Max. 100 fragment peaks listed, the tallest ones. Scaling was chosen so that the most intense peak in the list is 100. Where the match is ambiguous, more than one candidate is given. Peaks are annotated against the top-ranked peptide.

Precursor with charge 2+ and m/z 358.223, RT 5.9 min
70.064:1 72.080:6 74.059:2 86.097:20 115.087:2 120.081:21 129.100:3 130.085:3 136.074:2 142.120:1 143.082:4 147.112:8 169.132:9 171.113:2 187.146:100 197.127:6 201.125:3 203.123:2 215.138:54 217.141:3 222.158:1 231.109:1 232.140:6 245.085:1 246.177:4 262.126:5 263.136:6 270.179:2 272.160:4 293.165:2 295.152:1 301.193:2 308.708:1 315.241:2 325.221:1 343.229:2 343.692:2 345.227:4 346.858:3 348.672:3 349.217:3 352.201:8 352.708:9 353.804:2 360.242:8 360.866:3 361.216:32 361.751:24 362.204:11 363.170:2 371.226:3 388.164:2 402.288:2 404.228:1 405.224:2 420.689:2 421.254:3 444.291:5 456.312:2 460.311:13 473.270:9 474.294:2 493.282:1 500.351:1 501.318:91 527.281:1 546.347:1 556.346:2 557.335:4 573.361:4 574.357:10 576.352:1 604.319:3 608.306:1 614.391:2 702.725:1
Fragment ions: y2 +GR (232.140), y3 +I (345.227), y4 +V (444.291), y5 +G (501.318), y6 +I (614.391), b2 +TI (215.138), b3 +G (272.160), b4 +V (371.226), b2-H2O (197.127), a1 (74.059), a2 (187.146), parent-H2O²⁺ (349.217), int. IG (171.113), int. IGV (270.179), imm V (72.080), imm L/I (86.097)
Rank 1: TIGVIGR - 95%
Modifications: none
Molecular formula: C31H58N10O9
Monoisotopic mass: 714.4388 Da
Share of listed intensity explained: 53%
Bond coverage: 5 of 6
From protein: Large ribosomal subunit protein uL3 (rplC, Q88QN5)
Observed mass: 714.431 Da
Order taken from the database: G6-R7

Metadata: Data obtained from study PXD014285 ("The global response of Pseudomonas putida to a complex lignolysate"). The sample was prepared from Pseudomonas putida KT2440. The sample: strain: KT2440; material: cell pellet; time: 10 hours. Cleaved with trypsin. Instrument | 6550 iFunnel Q-TOF LC/MS.